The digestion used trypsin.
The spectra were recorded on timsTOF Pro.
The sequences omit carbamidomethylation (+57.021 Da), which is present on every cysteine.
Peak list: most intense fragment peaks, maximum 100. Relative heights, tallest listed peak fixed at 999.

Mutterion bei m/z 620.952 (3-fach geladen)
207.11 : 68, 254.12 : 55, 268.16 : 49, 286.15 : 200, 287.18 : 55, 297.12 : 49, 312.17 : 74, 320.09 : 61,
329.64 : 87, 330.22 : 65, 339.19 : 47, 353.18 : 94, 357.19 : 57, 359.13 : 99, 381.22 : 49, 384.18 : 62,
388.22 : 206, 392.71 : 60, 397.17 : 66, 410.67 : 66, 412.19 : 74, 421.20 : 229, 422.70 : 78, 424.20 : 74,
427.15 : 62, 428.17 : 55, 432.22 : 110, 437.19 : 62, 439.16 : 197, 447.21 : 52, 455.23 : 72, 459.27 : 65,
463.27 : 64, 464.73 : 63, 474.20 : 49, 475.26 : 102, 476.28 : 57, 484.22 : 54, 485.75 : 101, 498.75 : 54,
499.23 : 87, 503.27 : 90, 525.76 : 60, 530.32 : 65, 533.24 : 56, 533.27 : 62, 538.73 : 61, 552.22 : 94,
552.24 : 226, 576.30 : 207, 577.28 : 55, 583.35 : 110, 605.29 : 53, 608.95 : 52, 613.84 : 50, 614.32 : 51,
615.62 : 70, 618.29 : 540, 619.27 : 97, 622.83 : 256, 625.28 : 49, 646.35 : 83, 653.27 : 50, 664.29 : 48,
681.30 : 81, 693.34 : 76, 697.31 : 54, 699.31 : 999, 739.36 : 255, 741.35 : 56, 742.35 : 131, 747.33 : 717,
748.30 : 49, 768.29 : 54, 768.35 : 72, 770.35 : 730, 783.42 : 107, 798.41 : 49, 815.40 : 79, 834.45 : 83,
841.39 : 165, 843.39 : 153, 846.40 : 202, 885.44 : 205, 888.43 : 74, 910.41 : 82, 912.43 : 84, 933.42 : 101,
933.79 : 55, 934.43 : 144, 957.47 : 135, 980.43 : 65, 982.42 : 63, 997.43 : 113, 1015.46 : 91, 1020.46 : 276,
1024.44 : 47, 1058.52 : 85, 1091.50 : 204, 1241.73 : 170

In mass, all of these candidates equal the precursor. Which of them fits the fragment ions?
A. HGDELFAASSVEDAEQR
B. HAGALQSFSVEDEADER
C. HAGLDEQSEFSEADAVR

It is A, HGDELFAASSVEDAEQR.

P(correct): 99%
Peak labels: 286.15 is y2-NH3, 412.19 is b8-H2O++, 421.20 is b8++, 432.22 is y3, 439.16 is b4, 499.23 is b10-H2O++, 503.27 is y4, 552.24 is b5, 618.29 is y5, 681.30 is b6-H2O, 699.31 is b6, 747.33 is y6, 770.35 is b7, 841.39 is b8, 846.40 is y7, 910.41 is b9-H2O, 933.42 is y8, 997.43 is b10-H2O, 1015.46 is b10, 1020.46 is y9, 1091.50 is y10
Apparently also in the isolation window: AITAFYTSPSGK, 2+, precursor 621.82. Ions: 475.26 is y5, 739.36 is y7, 957.47 is y9, 1058.52 is y10